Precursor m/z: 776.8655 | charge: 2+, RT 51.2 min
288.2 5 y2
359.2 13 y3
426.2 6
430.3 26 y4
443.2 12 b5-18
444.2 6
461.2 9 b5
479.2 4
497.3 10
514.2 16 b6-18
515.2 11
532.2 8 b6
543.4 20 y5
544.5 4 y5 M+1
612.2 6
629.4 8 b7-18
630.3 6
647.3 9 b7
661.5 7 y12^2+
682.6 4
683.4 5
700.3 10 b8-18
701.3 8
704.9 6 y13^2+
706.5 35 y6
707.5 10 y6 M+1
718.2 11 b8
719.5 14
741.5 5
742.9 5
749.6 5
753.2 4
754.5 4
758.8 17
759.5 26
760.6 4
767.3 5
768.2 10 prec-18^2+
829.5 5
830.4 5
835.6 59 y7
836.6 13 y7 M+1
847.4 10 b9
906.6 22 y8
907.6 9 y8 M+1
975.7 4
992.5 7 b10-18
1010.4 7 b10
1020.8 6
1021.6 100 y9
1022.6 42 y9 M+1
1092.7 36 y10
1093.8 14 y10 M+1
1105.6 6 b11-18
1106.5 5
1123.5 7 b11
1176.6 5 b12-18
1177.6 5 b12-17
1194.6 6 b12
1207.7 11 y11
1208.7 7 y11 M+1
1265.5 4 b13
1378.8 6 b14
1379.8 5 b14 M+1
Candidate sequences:
1. SGSNDAN(+0.98)AEYLAAIR [99%]
Modified residues: deamidation on N7; Monoisotopic mass: 1551.7165 Da; Mass error: -0.0 ppm; Intensity explained: 77%; Protein match: M18 family aminopeptidase (SAMN02745229_02352, A0A1M5ZKM1); Protein positions: 406-420; Neutral mass: 1551.716 Da

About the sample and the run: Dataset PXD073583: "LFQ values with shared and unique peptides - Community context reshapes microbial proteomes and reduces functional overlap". For digestion, trypsin was used. Spectra were acquired by CID fragmentation. MS2 resolution: low (0.5 m/z tolerance).